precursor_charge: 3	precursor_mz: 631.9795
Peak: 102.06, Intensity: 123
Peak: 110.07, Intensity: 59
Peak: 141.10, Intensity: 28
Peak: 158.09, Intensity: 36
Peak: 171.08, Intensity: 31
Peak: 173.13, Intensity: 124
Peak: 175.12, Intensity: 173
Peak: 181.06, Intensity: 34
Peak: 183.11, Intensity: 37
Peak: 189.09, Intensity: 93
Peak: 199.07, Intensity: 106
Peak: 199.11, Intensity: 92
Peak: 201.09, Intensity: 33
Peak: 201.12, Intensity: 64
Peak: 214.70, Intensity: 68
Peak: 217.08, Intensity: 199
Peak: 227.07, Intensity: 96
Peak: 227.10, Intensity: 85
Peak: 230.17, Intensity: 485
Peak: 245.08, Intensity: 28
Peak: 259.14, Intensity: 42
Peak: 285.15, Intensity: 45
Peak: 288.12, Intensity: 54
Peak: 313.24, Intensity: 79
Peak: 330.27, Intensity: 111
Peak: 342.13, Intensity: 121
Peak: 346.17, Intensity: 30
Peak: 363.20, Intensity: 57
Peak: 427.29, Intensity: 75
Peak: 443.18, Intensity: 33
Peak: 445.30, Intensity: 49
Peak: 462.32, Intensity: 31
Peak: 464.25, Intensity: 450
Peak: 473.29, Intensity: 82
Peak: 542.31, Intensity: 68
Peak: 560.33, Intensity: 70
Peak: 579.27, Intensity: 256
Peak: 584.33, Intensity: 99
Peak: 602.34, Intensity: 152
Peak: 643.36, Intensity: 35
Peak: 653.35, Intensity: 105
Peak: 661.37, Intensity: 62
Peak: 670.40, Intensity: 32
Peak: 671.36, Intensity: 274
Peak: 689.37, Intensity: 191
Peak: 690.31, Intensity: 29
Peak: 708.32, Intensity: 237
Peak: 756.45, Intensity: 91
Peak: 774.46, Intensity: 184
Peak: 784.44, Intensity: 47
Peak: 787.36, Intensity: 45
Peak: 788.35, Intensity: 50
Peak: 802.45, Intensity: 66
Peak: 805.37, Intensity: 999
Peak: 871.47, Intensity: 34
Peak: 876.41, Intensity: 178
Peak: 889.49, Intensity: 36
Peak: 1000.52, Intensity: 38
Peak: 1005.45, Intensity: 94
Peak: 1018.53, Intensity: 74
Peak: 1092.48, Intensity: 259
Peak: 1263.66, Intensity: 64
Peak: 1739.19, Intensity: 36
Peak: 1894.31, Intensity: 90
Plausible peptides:
  EDK(tmt)SLSEAPEDTSTR: 99%
Mods: a TMT 6/10/11-plex tag on K3 | Intensity explained: 86% | Cleavages seen: 12 of 14 | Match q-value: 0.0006 | Protein match: Eukaryotic translation initiation factor 2D (EIF2D, P41214) | Stretches of unproven order: E1-D2, S13-T14
Assignments:
805.37,y7
230.17,tag ion
464.25,y4
671.36,b4-H2O
1092.48,y10
579.27,y5
708.32,y6
217.08,a2
689.37,b4
774.46,a5
876.41,y8
175.12,y1
602.34,b3
173.13,int SL-CO
102.06,a1
342.13,int PED
584.33,b3-H2O
227.07,b2-H2O
1005.45,y9
189.09,int TS
199.11,int PE-CO
227.10,int PE
473.29,int DK(tmt)
427.29,int K(tmt)S-H2O
1018.53,b7
560.33,int DK(tmt)S
542.31,int DK(tmt)S-H2O
802.45,b5
201.12,int SL
661.37,a4
363.20,y3
288.12,int SEA
788.35,y7-NH3
445.30,int K(tmt)S
784.44,b5-H2O
787.36,y7-H2O
259.14,y2-NH3
1000.52,b7-H2O
183.11,int SL-H2O
158.09,y1-NH3
889.49,b6
871.47,b6-H2O
443.18,int PEDT
201.09,int EA
171.08,int TS-H2O
346.17,y3-NH3
690.31,y6-H2O
245.08,b2

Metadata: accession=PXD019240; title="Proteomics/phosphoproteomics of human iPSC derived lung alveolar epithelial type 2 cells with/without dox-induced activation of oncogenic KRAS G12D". Material from Homo sapiens was analysed. The sample was digested using trypsin. Spectrometer: Q Exactive HF-X. Fragment peaks have been charge-reduced to 1+ wherever their charge could be determined.